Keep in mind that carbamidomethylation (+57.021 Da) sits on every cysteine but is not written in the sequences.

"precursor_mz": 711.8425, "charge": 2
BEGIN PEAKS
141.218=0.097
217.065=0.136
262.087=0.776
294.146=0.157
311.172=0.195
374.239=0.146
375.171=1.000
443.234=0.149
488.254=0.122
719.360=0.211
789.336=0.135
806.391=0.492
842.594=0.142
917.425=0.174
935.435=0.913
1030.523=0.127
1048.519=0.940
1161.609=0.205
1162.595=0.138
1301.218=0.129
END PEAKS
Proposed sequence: M(ox)NLLESSEENIK
Reliability: 0.99
Lower-ranked matches: none
Theoretical neutral mass: 1421.6708 Da
Error: -0.3 ppm
Share of listed intensity explained: 81%
Backbone bonds with an ion: 6 of 11
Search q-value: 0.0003
Taxon: Plasmodium berghei
Precursor neutral mass: 1421.670 Da
Explained peaks: b(2) 262.087; b(3)-CH4SO 311.172; y(3) 374.239; b(3) 375.171; b(4) 488.254; y(6) 719.360; y(7) 806.391; y(8)-H2O 917.425; y(8) 935.435; y(9) 1048.519; y(10) 1161.609

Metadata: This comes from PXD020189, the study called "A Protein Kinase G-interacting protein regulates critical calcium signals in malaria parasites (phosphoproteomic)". The sample was prepared from Plasmodium berghei ANKA. Protein cleavage by trypsin. MS instrument: Orbitrap Fusion Lumos.